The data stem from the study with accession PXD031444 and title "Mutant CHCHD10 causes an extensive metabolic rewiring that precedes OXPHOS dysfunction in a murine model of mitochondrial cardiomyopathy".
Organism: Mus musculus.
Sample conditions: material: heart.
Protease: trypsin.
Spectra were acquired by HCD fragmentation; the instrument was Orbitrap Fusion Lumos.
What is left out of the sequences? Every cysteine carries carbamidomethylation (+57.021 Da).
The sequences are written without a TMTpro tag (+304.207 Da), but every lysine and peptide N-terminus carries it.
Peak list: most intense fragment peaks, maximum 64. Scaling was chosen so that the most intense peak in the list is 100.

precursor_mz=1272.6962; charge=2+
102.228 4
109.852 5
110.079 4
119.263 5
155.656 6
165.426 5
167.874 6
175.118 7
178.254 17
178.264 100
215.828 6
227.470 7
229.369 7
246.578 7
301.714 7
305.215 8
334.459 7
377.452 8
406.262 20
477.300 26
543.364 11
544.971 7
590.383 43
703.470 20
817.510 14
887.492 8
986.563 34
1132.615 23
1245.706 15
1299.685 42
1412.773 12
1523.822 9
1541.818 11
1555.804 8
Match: TALINADELPTDVASGEALLAR
Match probability: 0.99
Close rivals: none close
PTMs: only the fixed ones | Chemical formula: C104[13C]7H187N27[15N]2O38 | Monoisotopic mass: 2543.3767 Da | Share of listed intensity explained: 58% | Backbone bonds with an ion: 12 of 21 | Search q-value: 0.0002 | Precursor neutral mass: 2543.378 Da | Order not fixed by the main ion series: A6-D7, P10-D12, A14-E17, A18-A21
Explained peaks:
ion	m/z
y(1)+	175.118
y(5)+	543.364
y(9)+	887.492
y(10)+	986.563
y(13)+	1299.685
y(14)+	1412.773
y(15)+	1541.818
b(1)+	406.262
b(2)+	477.300
b(3)+	590.383
b(4)+	703.470
b(5)+	817.510
b(8)+	1132.615
b(9)+	1245.706
y(15)-H2O+	1523.822
whole tag	305.215